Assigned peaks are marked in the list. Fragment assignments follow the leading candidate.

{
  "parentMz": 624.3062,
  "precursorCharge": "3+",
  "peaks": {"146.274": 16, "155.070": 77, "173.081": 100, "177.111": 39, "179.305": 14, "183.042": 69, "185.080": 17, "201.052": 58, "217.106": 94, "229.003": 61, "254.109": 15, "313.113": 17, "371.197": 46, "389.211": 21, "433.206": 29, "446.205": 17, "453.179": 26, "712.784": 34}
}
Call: unknown
Observed mass: 1869.897 Da

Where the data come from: The sample is from Homo sapiens. The sample: material: cells; extract: streptavidin pull-down of biotinylated proteins. The enzyme used for digestion was trypsin. Instrument for these spectra: Q Exactive HF. These are deconvoluted peaks, so an ion of higher charge, the precursor included, can appear at its 1+ m/z.